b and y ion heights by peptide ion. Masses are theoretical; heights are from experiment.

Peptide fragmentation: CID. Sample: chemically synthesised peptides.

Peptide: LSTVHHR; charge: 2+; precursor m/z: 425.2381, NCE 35
- 175.1190 [31] [y1]
- 201.1234 [13] [b2]
- 274.6562 [14] [y4++]
- 302.1711 [6] [b3]
- 312.1779 [63] [y2]
- 325.1801 [88] [y5++]
- 338.1823 [5] [b6++]
- 368.6961 [81] [y6++]
- 401.2395 [7] [b4]
- 449.2368 [100] [y3]
- 538.2984 [25] [b5]
- 548.3052 [36] [y4]
- 649.3528 [42] [y5]
- 675.3573 [22] [b6]
- 736.3849 [11] [y6]

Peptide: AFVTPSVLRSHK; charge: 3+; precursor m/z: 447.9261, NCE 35
- 147.1128 [1] [y1]
- 186.1055 [1] [y3++]
- 219.1128 [22] [b2]
- 264.1561 [1] [y4++]
- 284.1717 [1] [y2]
- 318.1812 [6] [b3]
- 370.2323 [1] [y6++]
- 371.2037 [1] [y3]
- 413.7483 [1] [y7++]
- 419.2289 [3] [b4]
- 462.2747 [9] [y8++]
- 486.2873 [1] [b9++]
- 512.7985 [26] [y9++]
- 516.2817 [1] [b5]
- 527.3049 [1] [y4]
- 529.8033 [1] [b10++]
- 562.3328 [100] [y10++]
- 598.3328 [1] [b11++]
- 603.3137 [1] [b6]
- 635.8669 [3] [y11++]
- 640.3889 [1] [y5]
- 702.3821 [1] [b7]
- 739.4573 [1] [y6]
- 923.5421 [1] [y8]

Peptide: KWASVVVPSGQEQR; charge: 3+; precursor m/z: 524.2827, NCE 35
- 152.0924 [1] [y2++]
- 158.0944 [1] [b2++]
- 175.1190 [1] [y1]
- 216.6137 [1] [y3++]
- 237.1290 [1] [b4++]
- 303.1775 [1] [y2]
- 309.1537 [1] [y5++]
- 315.1815 [1] [b2]
- 336.1974 [6] [b6++]
- 352.6697 [1] [y6++]
- 385.7316 [29] [b7++]
- 386.2187 [10] [b3]
- 401.1961 [100] [y7++]
- 432.2201 [1] [y3]
- 434.2580 [3] [b8++]
- 450.7303 [8] [y8++]
- 473.2507 [1] [b4]
- 477.7740 [3] [b9++]
- 500.2645 [1] [y9++]
- 506.2847 [3] [b10++]
- 549.7988 [1] [y10++]
- 560.2787 [2] [y4]
- 570.3140 [1] [b11++]
- 572.3191 [3] [b5]
- 593.3148 [1] [y11++]
- 617.3002 [3] [y5]
- 634.8353 [2] [b12++]
- 671.3875 [31] [b6]
- 698.8646 [1] [b13++]
- 704.3322 [3] [y6]
- 721.8730 [1] [y13++]
- 770.4559 [67] [b7]
- 801.3849 [44] [y7]
- 867.5087 [1] [b8]
- 900.4534 [1] [y8]
- 954.5407 [1] [b9]
- 1011.5622 [1] [b10]
- 1139.6207 [1] [b11]
- 1185.6222 [1] [y11]

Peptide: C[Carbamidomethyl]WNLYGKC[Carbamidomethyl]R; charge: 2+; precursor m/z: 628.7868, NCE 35
- 260.6367 [4] [y4++]
- 335.1496 [19] [y2]
- 342.1683 [3] [y5++]
- 347.1172 [33] [b2]
- 398.7104 [4] [y6++]
- 455.7318 [27] [y7++]
- 461.1602 [49] [b3]
- 463.2446 [12] [y3]
- 520.2661 [86] [y4]
- 548.7715 [11] [y8++]
- 574.2442 [44] [b4]
- 683.3293 [100] [y5]
- 737.3076 [7] [b5]
- 794.3290 [4] [b6]
- 796.4134 [37] [y6]
- 910.4564 [58] [y7]
- 922.4240 [3] [b7]
- 1082.4546 [4] [b8]
- 1096.5356 [1] [y8]

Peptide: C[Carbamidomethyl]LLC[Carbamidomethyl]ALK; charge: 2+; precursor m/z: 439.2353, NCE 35
- 147.1128 [6] [y1]
- 246.1360 [51] [y4++]
- 260.1969 [5] [y2]
- 274.1220 [25] [b2]
- 302.6780 [3] [y5++]
- 331.2340 [10] [y3]
- 359.2200 [1] [y6++]
- 387.2061 [12] [b3]
- 491.2646 [28] [y4]
- 547.2367 [3] [b4]
- 604.3487 [100] [y5]
- 618.2738 [4] [b5]
- 717.4327 [3] [y6]
- 731.3579 [10] [b6]

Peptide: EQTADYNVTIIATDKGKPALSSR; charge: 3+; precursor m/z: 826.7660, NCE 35
- 258.1085 [2] [b2]
- 262.1510 [1] [y2]
- 267.1557 [1] [y5++]
- 315.6821 [1] [y6++]
- 349.1830 [4] [y3]
- 359.1561 [1] [b3]
- 379.7296 [2] [y7++]
- 408.2403 [2] [y8++]
- 430.1932 [6] [b4]
- 462.2671 [1] [y4]
- 472.2878 [10] [y9++]
- 533.3042 [2] [y5]
- 545.2202 [2] [b5]
- 580.3251 [4] [y11++]
- 615.8437 [6] [y12++]
- 630.3569 [10] [y6]
- 672.3857 [15] [y13++]
- 708.2835 [6] [b6]
- 728.9277 [9] [y14++]
- 758.4519 [7] [y7]
- 779.4516 [46] [y15++]
- 832.4123 [1] [b15++]
- 860.9230 [2] [b16++]
- 886.0073 [34] [y17++]
- 921.3948 [2] [b8]
- 943.5684 [4] [y9]
- 967.5389 [68] [y18++]
- 973.4969 [3] [b18++]
- 1009.0154 [3] [b19++]
- 1022.4425 [1] [b9]
- 1025.0524 [100] [y19++]
- 1058.5953 [4] [y10]
- 1060.5709 [26] [y20++]
- 1065.5575 [1] [b20++]
- 1111.0947 [52] [y21++]
- 1135.5266 [1] [b10]
- 1152.5895 [2] [b22++]
- 1159.6429 [1] [y11]
- 1175.1240 [2] [y22++]
- 1230.6801 [4] [y12]
- 1248.6107 [1] [b11]
- 1319.6478 [1] [b12]
- 1343.7642 [1] [y13]
- 1420.6954 [1] [b13]
- 1535.7224 [1] [b14]
- 1557.8959 [1] [y15]
- 1720.8389 [1] [b16]

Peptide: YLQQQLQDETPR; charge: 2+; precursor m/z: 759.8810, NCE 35
- 272.1717 [26] [y2]
- 277.1547 [7] [b2]
- 373.1774 [38] [y6++]
- 373.2194 [38] [y3]
- 405.2133 [17] [b3]
- 493.7487 [1] [y8++]
- 502.2620 [23] [y4]
- 533.2719 [20] [b4]
- 617.2889 [62] [y5]
- 621.8073 [37] [y10++]
- 661.3304 [44] [b5]
- 678.3493 [11] [y11++]
- 745.3475 [100] [y6]
- 774.4145 [18] [b6]
- 858.4316 [80] [y7]
- 902.4730 [27] [b7]
- 986.4902 [42] [y8]
- 1017.5000 [16] [b8]
- 1114.5487 [62] [y9]
- 1146.5426 [50] [b9]
- 1242.6073 [18] [y10]
- 1247.5902 [50] [b10]
- 1344.6431 [7] [b11]

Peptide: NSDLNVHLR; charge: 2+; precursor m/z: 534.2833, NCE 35
- 175.1190 [26] [y1]
- 202.0822 [28] [b2]
- 262.6688 [2] [y4++]
- 288.2030 [34] [y2]
- 317.1092 [33] [b3]
- 319.6903 [2] [y5++]
- 376.2323 [24] [y6++]
- 390.6854 [3] [b7++]
- 425.2619 [100] [y3]
- 430.1932 [14] [b4]
- 433.7458 [41] [y7++]
- 447.2274 [4] [b8++]
- 477.2618 [62] [y8++]
- 524.3303 [98] [y4]
- 544.2361 [6] [b5]
- 638.3733 [99] [y5]
- 643.3046 [25] [b6]
- 751.4573 [63] [y6]
- 780.3635 [26] [b7]
- 866.4843 [56] [y7]
- 893.4476 [26] [b8]
- 953.5163 [3] [y8]

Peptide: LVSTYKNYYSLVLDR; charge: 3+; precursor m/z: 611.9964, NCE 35
- 175.1190 [1] [y1]
- 202.1186 [1] [y3++]
- 213.1598 [7] [b2]
- 251.6528 [1] [y4++]
- 290.1459 [8] [y2]
- 300.1918 [2] [b3]
- 308.1949 [2] [y5++]
- 351.7109 [5] [y6++]
- 401.2395 [1] [b4]
- 403.2299 [40] [y3]
- 403.7240 [40] [b7++]
- 433.2425 [2] [y7++]
- 485.2556 [4] [b8++]
- 502.2984 [50] [y4]
- 514.7742 [1] [y8++]
- 564.3028 [3] [b5]
- 566.7873 [18] [b9++]
- 615.3824 [1] [y5]
- 635.8431 [3] [y10++]
- 666.8453 [30] [b11++]
- 692.3978 [2] [b6]
- 702.4145 [35] [y6]
- 716.3796 [41] [b12++]
- 717.3748 [12] [y11++]
- 767.8986 [5] [y12++]
- 772.9216 [12] [b13++]
- 806.4407 [1] [b7]
- 811.4147 [100] [y13++]
- 830.4351 [2] [b14++]
- 860.9489 [2] [y14++]
- 865.4778 [3] [y7]
- 969.5040 [6] [b8]
- 1028.5411 [1] [y8]
- 1132.5674 [4] [b9]
- 1142.5841 [1] [y9]
- 1219.5994 [3] [b10]
- 1270.6790 [1] [y10]
- 1332.6835 [1] [b11]
- 1431.7518 [1] [b12]